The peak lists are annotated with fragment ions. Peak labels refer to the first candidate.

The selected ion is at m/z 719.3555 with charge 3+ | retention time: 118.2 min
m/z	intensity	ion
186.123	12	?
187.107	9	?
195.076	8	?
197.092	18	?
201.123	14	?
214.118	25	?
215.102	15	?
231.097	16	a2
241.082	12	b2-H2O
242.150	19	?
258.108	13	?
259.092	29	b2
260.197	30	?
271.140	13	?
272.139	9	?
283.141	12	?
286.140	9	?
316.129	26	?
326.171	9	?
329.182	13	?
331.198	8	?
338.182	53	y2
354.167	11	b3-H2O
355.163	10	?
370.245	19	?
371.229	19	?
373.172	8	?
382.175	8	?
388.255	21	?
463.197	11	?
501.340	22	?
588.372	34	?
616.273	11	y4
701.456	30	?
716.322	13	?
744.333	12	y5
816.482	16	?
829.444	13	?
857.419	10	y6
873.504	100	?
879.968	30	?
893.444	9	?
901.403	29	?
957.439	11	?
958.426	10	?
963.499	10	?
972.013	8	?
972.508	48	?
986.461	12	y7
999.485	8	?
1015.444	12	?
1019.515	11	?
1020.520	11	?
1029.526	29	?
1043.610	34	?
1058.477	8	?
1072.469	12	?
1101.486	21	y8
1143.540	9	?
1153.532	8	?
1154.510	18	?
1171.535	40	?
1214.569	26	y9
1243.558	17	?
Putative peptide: EEIASLNGKIDELQYDYR 90%
Formula: C94H146N24O34 | Monoisotopic mass: 2155.0433 Da | Share of listed intensity explained: 18% | Backbone bonds with an ion: 8 of 17 | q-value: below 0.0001 | Order taken from the database: I3-K9, Y15-D16, Y17-R18

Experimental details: This one is from Chlorobaculum tepidum TLS. Sample conditions: material: whole cell lysate; time: 40 hours post incubation. Proteins were proteolysed with trypsin. Peptide fragmentation: HCD.